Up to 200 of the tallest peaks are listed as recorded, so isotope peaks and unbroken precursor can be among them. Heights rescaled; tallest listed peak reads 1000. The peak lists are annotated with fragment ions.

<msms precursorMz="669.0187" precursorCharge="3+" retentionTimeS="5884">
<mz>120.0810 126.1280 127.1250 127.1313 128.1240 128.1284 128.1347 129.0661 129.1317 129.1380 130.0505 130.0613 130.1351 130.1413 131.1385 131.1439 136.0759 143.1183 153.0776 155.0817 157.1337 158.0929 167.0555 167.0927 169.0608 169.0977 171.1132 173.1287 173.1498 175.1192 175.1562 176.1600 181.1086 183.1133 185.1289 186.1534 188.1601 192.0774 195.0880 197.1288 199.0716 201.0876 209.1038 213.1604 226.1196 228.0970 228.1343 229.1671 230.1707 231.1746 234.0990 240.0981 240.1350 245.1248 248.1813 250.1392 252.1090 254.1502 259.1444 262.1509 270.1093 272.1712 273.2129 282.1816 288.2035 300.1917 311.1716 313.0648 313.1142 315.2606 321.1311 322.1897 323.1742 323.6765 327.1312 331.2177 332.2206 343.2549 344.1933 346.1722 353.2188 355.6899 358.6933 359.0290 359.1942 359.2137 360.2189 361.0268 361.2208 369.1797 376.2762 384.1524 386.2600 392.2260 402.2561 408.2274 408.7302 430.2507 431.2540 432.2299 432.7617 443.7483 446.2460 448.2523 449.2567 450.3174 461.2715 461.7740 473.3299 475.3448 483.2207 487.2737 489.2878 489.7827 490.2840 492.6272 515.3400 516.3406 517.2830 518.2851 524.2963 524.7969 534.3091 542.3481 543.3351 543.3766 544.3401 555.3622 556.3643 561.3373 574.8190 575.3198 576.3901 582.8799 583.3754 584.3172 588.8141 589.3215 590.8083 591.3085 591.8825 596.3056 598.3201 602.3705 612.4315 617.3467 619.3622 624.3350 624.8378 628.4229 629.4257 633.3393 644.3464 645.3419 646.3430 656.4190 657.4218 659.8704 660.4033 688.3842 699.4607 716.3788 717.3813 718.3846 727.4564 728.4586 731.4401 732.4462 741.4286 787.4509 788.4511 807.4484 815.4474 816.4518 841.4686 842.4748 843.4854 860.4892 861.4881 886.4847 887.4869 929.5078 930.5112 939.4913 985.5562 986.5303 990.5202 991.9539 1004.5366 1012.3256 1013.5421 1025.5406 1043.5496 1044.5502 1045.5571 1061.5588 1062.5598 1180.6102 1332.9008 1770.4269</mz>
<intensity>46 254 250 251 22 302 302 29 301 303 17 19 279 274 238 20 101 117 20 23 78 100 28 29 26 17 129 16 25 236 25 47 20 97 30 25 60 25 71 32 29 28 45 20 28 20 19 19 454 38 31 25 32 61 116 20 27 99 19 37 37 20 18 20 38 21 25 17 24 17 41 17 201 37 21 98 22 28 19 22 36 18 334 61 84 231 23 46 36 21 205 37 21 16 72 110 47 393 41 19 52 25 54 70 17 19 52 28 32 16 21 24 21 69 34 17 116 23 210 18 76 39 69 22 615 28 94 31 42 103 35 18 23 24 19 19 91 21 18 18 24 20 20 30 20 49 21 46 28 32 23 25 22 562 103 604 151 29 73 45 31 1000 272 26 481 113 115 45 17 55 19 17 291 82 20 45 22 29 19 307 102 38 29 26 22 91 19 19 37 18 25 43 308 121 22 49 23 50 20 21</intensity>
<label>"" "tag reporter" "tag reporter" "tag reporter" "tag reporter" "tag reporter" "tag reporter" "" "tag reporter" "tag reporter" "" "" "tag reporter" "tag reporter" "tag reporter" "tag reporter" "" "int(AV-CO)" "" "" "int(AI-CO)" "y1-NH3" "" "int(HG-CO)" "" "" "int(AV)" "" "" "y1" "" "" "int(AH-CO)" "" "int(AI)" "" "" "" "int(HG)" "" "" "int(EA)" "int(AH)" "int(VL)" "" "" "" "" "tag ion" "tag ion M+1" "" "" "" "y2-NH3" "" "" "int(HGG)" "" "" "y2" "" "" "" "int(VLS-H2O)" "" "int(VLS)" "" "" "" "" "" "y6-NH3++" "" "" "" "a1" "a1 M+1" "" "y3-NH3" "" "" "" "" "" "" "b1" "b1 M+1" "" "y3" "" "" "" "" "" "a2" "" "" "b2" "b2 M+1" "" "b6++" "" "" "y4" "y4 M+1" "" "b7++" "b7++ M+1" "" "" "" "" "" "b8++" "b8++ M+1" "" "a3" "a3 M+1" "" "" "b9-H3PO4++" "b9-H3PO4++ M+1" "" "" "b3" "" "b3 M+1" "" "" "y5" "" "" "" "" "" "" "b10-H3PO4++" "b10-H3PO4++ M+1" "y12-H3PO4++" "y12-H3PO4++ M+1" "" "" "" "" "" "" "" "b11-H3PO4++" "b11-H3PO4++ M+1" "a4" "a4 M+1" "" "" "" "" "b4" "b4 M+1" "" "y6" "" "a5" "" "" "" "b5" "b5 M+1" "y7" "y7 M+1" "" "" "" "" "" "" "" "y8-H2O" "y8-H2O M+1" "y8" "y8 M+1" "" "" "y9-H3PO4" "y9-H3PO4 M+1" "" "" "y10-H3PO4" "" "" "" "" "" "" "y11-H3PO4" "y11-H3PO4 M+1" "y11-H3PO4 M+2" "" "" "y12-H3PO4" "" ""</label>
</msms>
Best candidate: (+229.16)-EAILAHGGS(+79.97)EAVLSVSR (confidence 99%)
Mods: a TMT 6/10/11-plex tag on the N-terminus and phosphorylation on S9
Calculated monoisotopic mass: 2004.0244 Da
Precursor error: +4.9 ppm
Backbone bonds with an ion: 16 of 16
Protein match: Semaphorin-6B (Sema6b, O54951)
Precursor neutral mass: 2004.034 Da
Order not fixed by the main ion series: none

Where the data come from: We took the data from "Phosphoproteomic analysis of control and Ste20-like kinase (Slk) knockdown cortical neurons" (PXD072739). The specimen is from Mus musculus. Conditions of this sample: material: cultured cortical neurons; time: 14-15 days in vitro; medium: Basal Medium Eagle with B-27, FBS, glucose, L-glutamine; extract: phosphopeptide enrichment; mixed conditions: control vector (channels 126-128C) and Slk knockdown shRNA (channels 129N-131). Protease used: trypsin. MS instrument: Q Exactive | fragmentation: HCD.